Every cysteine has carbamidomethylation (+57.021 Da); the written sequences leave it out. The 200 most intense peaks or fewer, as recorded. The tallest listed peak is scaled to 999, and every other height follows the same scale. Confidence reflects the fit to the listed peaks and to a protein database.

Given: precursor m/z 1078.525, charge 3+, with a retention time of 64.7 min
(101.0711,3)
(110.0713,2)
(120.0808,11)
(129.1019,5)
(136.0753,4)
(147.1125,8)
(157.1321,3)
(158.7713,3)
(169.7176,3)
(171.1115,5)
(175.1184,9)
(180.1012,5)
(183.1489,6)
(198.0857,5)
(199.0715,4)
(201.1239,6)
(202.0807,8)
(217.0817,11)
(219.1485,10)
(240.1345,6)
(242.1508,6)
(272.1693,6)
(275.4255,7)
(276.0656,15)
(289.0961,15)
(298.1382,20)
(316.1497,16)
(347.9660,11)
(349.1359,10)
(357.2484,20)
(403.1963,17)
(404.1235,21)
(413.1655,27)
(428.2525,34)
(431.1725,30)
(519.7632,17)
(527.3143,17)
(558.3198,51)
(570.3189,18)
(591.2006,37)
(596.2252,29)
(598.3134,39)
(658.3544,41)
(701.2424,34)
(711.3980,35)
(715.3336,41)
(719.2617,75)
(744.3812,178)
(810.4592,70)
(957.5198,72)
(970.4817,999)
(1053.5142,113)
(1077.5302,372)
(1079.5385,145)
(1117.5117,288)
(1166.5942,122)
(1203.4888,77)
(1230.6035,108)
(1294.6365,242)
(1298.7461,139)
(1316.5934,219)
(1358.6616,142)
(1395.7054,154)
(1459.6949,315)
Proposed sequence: DTVDCQPSVSGGILVFVTGALM(+15.99)PEGESNPLK
Confidence: 99%
Modifications: oxidation on M22
Elemental formula: C139H225N35O49S2
Calculated mass: 3232.5632 Da
Measured neutral mass: 3232.553 Da
Annotated peaks: 101.0711 is immonium Q | 120.0808 is immonium F | 129.1019 is y1-H2O | 147.1125 is y1 | 171.1115 is int GI | 199.0715 is b2-H2O | 201.1239 is int TV | 202.0807 is int SN | 217.0817 is b2 | 242.1508 is int GAL | 276.0656 is int DC | 289.0961 is int CQ | 298.1382 is b3-H2O | 316.1497 is b3 | 357.2484 is y3 | 404.1235 is int DCQ | 413.1655 is b4-H2O | 431.1725 is b4 | 558.3198 is y5 | 591.2006 is b5 | 701.2424 is b6-H2O | 719.2617 is b6 | 744.3812 is y7 | 970.4817 is y9 | 1053.5142 is y10-CH4SO | 1117.5117 is y10 | 1166.5942 is y11-CH4SO | 1203.4888 is b12 | 1230.6035 is y11 | 1316.5934 is b13 | 1358.6616 is y13 | 1395.7054 is y14-CH4SO | 1459.6949 is y14

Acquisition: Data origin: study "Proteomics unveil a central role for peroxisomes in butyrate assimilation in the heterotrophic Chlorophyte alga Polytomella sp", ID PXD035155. The sample under study is from Polytomella sp. SAG 198.80. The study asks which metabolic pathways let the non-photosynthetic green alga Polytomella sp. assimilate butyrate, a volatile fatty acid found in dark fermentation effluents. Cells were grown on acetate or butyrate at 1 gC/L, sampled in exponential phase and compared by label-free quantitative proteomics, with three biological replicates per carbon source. Recorded for this sample: strain: SAG 198.80; material: cells; medium: HAP medium with acetate (1 gC/L); time: exponential growth phase. The digestion used trypsin. Acquisition was done on Q Exactive HF.